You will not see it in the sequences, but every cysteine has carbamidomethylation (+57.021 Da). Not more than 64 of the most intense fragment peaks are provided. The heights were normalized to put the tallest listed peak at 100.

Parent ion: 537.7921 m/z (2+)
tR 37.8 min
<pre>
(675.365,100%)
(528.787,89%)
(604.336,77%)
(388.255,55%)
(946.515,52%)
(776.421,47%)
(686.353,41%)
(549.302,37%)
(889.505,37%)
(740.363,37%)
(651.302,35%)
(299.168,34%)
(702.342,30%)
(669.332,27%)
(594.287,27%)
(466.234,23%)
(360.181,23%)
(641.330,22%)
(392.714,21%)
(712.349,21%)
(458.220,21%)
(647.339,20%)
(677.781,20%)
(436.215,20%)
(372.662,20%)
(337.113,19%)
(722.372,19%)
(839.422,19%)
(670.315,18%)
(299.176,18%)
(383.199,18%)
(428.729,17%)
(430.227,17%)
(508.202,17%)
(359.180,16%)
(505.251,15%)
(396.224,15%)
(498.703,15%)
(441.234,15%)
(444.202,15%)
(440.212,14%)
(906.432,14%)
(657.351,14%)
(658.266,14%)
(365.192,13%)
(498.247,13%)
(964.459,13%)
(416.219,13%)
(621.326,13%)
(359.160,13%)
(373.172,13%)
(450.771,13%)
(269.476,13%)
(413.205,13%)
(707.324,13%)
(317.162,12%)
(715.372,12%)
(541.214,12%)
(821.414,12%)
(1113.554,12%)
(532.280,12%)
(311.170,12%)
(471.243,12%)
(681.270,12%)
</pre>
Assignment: QGLTASEAVAK
Reliability: 99%
Modified residues: none; Formula: C45H79N13O17; Precursor error: -1.9 ppm; Share of listed intensity explained: 42%; Bond coverage: 6 of 10; From protein: 1,3-beta-glucan synthase component bgs4 (bgs4, O74475); Precursor neutral mass: 1073.570 Da
Explained peaks: 299.168 = b3, 383.199 = b4-NH3, 388.255 = y4, 528.787 = parent-H2O++, 604.336 = y6, 657.351 = y7-H2O, 669.332 = b7-H2O, 670.315 = b7-NH3, 675.365 = y7, 740.363 = b8-H2O, 776.421 = y8, 839.422 = b9-H2O, 889.505 = y9, 946.515 = y10

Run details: The biological source of the sample is Schizosaccharomyces pombe 927. Recorded for this sample: material: mitochondria; extract: anti-cMyc immunoprecipitate. The enzyme used for digestion was trypsin. Instrument used: timsTOF Pro.